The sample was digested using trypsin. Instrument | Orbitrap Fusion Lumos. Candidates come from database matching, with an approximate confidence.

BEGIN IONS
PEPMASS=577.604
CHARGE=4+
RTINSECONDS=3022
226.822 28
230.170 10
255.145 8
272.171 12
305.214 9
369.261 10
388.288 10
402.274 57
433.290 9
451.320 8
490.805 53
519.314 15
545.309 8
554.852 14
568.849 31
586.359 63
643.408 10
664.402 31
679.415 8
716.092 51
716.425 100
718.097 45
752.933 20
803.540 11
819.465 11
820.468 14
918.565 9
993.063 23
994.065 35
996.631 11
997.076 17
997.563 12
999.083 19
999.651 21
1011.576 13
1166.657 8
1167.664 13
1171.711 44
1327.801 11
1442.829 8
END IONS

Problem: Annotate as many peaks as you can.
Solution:
* 255.145 = y2-NH3
* 272.171 = y2
* 305.214 = whole tag
* 369.261 = b1++
* 402.274 = y4++
* 433.290 = b2++
* 490.805 = b3++
* 519.314 = b4++
* 568.849 = b5++
* 586.359 = y8++
* 664.402 = y10++
* 679.415 = b11+++
* 752.933 = b9++
* 803.540 = y4
* 918.565 = y5
* 1171.711 = y8
* 1327.801 = y10
* 1442.829 = y11

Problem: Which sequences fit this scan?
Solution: [TMTpro]-K[TMTpro]QN[Deamidated]GVPGVDVK[TMTpro]PR [99%]

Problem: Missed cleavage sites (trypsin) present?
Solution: 1 missed: after K1.

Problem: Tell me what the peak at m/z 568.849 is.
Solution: Ion b5++ is the peak at m/z 568.849: the first 5 residues (KQNGV), charge 2+.